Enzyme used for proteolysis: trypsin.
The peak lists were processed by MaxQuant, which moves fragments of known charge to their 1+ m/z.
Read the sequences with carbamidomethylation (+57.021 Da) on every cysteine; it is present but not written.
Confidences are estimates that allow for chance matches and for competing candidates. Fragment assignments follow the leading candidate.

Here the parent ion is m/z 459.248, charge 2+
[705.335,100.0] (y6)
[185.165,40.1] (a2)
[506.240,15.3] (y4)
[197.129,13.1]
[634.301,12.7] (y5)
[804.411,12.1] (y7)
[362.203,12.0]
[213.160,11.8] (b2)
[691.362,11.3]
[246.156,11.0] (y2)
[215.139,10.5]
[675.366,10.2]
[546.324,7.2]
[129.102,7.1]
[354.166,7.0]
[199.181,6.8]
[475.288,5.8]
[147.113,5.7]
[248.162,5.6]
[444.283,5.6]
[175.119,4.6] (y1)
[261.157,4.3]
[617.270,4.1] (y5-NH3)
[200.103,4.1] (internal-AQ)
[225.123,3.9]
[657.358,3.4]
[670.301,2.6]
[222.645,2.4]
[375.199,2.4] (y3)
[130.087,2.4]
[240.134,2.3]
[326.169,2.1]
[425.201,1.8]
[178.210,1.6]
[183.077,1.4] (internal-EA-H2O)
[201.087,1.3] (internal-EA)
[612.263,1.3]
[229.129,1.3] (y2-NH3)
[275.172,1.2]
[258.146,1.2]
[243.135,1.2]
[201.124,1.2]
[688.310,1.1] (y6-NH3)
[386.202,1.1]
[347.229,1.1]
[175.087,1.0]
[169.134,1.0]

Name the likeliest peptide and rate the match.
LVAQMEAR (almost certain)

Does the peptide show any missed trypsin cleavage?
Zero.

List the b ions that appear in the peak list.
b2.

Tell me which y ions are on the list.
y1, y2, y3, y4, y5, y6 and y7.

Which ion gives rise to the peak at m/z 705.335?
The ion at m/z 705.335 is y6, corresponding to the last 6 residues (AQMEAR), charge 1+.